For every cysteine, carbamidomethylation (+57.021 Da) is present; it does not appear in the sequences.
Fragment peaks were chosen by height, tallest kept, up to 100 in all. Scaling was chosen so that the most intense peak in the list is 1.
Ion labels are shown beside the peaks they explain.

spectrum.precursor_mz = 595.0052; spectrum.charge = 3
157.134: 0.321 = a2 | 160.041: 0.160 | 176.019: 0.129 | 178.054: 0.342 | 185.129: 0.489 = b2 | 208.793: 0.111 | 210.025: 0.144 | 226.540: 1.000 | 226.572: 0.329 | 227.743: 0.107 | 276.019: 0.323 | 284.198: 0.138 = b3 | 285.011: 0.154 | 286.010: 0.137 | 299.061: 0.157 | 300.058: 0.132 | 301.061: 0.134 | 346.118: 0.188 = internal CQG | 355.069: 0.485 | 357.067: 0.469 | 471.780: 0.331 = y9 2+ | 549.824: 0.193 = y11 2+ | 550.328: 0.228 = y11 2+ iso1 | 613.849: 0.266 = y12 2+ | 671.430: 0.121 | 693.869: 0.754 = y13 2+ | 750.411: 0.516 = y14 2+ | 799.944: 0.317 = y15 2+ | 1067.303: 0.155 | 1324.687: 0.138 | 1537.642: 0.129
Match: AIVICQGVPGTTAAIRR
Assignment confidence: 90%
Mods: only the fixed ones; Chemical formula: C76H135N25O22S; Calculated monoisotopic mass: 1781.9934 Da; Precursor error: +0.2 ppm; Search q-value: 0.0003; Source protein: DUF3798 domain-containing protein (Ferpe_1690, H9UE05); Order not shown by the fragments: A1-I2, G7-V8, P9-R17

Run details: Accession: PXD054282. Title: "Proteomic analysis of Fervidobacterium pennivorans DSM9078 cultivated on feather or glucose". The sample derives from Fervidobacterium pennivorans DSM 9078. Enzyme used for proteolysis: trypsin. Analysis was carried out on Orbitrap Exploris 480.